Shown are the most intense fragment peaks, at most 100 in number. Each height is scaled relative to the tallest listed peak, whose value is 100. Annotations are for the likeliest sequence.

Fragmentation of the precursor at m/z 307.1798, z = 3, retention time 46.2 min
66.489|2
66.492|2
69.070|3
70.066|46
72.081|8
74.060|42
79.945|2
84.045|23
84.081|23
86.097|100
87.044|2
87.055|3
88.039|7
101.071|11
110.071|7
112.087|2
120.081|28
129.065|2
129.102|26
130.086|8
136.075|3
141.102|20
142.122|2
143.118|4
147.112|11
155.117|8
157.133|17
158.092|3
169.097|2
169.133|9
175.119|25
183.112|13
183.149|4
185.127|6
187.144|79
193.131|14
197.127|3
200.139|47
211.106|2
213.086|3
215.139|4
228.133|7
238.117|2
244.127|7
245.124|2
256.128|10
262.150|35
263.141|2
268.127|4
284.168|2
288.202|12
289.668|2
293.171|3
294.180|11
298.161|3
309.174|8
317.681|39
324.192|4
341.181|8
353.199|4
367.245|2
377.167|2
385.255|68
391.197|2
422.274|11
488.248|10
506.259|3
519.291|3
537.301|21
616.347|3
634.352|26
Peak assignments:
147.112	y(1)+ +K
74.060	y(1)++
294.180	y(2)+ +F
422.274	y(3)+ +K
537.301	y(4)+ +D
634.352	y(5)+ +P
317.681	y(5)++
353.199	y(6)++ +A
215.139	b(2)+ +TI
129.102	y(1)-H2O+
130.086	y(1)-NH3+
519.291	y(4)-H2O+
616.347	y(5)-H2O+
197.127	b(2)-H2O+
187.144	a(2)+
141.102	internal AP-CO
157.133	internal IA-CO
169.097	internal AP
185.127	internal IA
213.086	internal PD
244.127	internal DK
341.181	internal PDK
391.197	internal DKF
488.248	internal PDKF
70.066	Imm-P
84.081	Imm-K-NH3
86.097	Imm-L/I
88.039	Imm-D
120.081	Imm-F
Best hit: TIAPDKFK
Confidence in the match: confident
Modified residues: none | Chemical formula: C43H70N10O12 | Cleavages seen: 6 of 7 | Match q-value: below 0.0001 | Protein: Chitin synthase 3 (CHS3, P29465) | Residues: 980-987 | Observed mass: 918.518 Da

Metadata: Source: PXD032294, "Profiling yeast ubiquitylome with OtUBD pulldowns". The sample was sourced from Saccharomyces cerevisiae. The sample: material: whole cell lysate, affinity pulldown eluate; medium: YPD; time: mid-exponential phase. Cleaved with trypsin. The experiment used Q Exactive as its mass spectrometer.